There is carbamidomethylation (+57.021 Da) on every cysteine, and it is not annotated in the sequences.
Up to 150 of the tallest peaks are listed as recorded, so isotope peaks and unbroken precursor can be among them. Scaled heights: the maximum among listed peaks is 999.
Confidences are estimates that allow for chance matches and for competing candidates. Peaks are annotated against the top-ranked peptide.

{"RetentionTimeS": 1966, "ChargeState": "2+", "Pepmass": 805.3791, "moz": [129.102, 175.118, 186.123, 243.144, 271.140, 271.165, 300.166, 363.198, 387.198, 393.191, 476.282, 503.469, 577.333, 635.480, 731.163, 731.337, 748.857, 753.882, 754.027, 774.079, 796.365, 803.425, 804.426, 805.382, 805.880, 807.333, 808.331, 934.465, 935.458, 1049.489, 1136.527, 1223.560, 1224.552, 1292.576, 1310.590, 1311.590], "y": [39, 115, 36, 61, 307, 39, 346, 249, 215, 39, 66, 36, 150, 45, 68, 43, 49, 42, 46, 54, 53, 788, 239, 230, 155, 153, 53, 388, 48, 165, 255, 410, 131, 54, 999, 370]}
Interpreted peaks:
175.118  y1
363.198  y3
476.282  y4
577.333  y5
803.425  y7
934.465  y8
1049.489  y9
1136.527  y10
1223.560  y11
1310.590  y12
300.166  b2
387.198  b3
807.333  b7
1292.576  y12-H2O
796.365  p-H2O 2+
805.382  p 2+
804.426  y7 iso1
805.880  p 2+ iso1
808.331  b7 iso1
1311.590  y12 iso1
Peptide matches:
  GK[+114.0429]SSSDMPETITSR (firm)
Chemical formula: C63H108N20O27S
Calculated monoisotopic mass: 1608.7413 Da
Error: +1.4 ppm

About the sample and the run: Sample species: Mus musculus. Experimental condition: material: macrophages; treatment: vehicle (PBS); extract: K-ε-GG ubiquitin remnant peptide enrichment. Proteins were cut into peptides with trypsin. Measured on Q Exactive (HCD).